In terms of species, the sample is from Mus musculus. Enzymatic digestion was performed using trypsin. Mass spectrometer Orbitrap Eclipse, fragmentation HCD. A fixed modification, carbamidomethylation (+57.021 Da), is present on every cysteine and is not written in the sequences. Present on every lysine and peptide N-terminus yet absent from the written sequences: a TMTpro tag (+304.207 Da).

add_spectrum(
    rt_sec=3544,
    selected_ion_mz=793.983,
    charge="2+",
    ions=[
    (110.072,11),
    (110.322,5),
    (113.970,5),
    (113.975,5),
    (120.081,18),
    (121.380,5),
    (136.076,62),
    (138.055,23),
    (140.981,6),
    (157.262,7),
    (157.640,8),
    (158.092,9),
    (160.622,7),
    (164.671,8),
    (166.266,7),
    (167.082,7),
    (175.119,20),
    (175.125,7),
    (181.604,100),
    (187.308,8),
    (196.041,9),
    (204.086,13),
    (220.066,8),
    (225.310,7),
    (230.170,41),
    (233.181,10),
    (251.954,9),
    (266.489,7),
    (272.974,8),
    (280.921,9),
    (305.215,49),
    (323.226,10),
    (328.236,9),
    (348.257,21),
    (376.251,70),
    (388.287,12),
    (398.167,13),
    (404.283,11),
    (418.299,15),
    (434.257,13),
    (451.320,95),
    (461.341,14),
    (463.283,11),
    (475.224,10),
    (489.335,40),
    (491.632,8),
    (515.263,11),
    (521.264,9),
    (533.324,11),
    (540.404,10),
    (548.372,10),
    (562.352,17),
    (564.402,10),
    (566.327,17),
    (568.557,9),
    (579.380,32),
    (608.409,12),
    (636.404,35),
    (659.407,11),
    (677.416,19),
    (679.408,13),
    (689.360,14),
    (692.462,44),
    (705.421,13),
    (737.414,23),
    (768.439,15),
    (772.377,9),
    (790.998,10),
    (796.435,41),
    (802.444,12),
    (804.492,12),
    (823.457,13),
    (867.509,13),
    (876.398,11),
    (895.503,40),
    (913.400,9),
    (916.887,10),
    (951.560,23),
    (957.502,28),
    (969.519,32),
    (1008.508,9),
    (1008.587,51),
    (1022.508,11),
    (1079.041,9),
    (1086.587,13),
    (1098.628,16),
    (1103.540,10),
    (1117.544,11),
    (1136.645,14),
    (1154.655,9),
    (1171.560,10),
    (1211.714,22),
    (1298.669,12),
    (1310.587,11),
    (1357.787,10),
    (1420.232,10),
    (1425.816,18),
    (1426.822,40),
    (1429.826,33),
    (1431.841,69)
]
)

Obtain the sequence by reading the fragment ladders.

The neutral mass of the precursor (m/z 793.983, 2+) is 1585.951 Da.

y series, read from the C-terminus, beginning at water plus a proton (19.018):
y1 451.320: +432.302 = K(+304.21)
y2 579.380: +128.060 = Q
y3 692.462: +113.082 = L/I
y5 951.560: +259.098 = a gap that fits C(+57.02) + V, or M + Q (order open)
y6 1098.628: +147.068 = F
y7 1211.714: +113.086 = L/I
Subtract the last y ion from the whole peptide (MH+): 375.24 = A with the terminal +304.21

The b ions, taken from the N-terminus, build up from a proton (1.007):
b1 376.251: +375.244 = A with the terminal +304.21
b2 489.335: +113.084 = L/I
b3 636.404: +147.069 = F
b4 796.435: +160.031 = C(+57.02)
b5 895.503: +99.068 = V
b6 1008.587: +113.084 = L/I
b7 1136.645: +128.058 = Q
From the final b ion to the whole peptide (MH+ minus water): 432.30 = K(+304.21)

Matched to ALFCVLQK, 1585.951 Da calc. The mass differences alone cannot distinguish L from I.

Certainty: 99%
Fragment ions: 120.081: immonium F, 305.215: tag ion, 348.257: a1, 376.251: b1, 451.320: y1, 461.341: a2, 489.335: b2, 562.352: y2-NH3, 579.380: y2, 608.409: a3, 636.404: b3, 692.462: y3, 768.439: a4, 796.435: b4, 867.509: a5, 895.503: b5, 951.560: y5, 1008.587: b6, 1098.628: y6, 1136.645: b7, 1211.714: y7